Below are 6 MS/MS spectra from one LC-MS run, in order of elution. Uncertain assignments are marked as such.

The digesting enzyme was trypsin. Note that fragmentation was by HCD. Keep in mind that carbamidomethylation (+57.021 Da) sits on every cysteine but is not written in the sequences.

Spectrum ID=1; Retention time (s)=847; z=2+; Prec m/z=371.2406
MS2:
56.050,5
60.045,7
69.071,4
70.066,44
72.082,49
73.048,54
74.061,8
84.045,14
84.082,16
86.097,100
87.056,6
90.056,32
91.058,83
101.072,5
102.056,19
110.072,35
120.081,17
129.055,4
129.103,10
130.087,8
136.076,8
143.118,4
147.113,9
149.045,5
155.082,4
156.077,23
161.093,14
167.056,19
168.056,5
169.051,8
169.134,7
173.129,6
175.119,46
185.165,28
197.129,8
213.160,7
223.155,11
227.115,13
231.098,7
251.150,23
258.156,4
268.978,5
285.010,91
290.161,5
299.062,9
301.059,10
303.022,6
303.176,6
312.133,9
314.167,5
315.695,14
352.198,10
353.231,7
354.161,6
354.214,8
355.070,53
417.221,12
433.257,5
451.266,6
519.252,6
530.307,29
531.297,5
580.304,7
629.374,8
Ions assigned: -
Candidate: none found

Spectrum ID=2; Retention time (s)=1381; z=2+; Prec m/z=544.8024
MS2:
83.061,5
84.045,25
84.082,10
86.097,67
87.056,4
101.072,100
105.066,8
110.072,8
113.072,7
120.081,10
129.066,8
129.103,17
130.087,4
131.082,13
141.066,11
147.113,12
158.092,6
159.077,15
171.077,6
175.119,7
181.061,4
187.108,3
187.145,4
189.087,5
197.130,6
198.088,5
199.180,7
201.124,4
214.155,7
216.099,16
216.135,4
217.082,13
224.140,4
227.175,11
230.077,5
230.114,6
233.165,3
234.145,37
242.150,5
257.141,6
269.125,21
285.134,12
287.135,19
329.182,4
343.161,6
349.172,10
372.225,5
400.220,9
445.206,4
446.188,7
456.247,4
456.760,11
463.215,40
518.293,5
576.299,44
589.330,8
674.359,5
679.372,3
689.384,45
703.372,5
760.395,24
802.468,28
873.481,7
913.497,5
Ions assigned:
m/z 84.082: imm K-NH3
m/z 86.097: imm L/I
m/z 87.056: imm N
m/z 129.103: y1-H2O
m/z 130.087: y1-NH3
m/z 147.113: y1
m/z 198.088: b2-H2O
m/z 216.099: b2
m/z 216.135: y2-H2O
m/z 230.114: internal ATG
m/z 234.145: y2
m/z 329.182: b3
m/z 372.225: a4
m/z 400.220: b4
m/z 689.384: y7
Candidate: TNLATGIPSSK, 0.60; ASQLASSISPK, 0.15
The evidence is split between these peptides.

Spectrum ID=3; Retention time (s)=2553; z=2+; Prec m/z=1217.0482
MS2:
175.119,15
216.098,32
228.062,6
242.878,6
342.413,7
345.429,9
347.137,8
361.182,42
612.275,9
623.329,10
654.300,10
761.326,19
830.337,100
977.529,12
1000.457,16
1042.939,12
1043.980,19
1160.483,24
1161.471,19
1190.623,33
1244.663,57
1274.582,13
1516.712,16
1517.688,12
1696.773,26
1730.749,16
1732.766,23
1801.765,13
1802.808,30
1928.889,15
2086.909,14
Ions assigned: -
Candidate: unknown

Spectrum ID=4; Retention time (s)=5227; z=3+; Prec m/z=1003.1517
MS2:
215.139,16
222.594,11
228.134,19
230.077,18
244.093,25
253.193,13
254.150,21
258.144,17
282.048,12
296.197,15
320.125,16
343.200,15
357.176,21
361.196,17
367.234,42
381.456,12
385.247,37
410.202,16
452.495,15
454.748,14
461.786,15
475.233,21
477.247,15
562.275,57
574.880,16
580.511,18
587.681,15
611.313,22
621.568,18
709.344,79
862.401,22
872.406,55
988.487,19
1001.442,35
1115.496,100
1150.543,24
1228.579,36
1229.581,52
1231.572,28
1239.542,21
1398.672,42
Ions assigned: -
Candidate: no peptide assigned

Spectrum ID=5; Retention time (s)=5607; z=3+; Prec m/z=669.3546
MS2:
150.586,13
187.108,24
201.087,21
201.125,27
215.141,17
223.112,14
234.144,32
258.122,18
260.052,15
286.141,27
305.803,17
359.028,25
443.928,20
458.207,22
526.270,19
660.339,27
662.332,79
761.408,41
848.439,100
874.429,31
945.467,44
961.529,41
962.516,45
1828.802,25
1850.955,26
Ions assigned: -
Candidate: unassigned
Part of the spectrum fits: QFAEIAVDAVLSVADIESK (3+), giving y2 234.144, b6 660.339, y6 662.332, y7 761.408, y8 848.439, b8 874.429, b9 945.467

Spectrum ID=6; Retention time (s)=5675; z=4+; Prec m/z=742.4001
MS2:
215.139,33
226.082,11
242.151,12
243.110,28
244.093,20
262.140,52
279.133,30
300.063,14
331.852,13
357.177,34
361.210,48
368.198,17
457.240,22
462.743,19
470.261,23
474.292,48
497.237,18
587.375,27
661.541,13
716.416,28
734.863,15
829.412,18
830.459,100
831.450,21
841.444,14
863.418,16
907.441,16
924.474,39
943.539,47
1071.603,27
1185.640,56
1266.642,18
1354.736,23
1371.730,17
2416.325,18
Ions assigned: -
Candidate: unknown
Part of the spectrum fits: TIGNAGLDISVNQLNEIIVDK (3+), giving b2 215.139, y2 262.140, y3 361.210, b5 457.240, y4 474.292, y5 587.375, y6 716.416, y7 830.459, y9 1071.603, y10 1185.640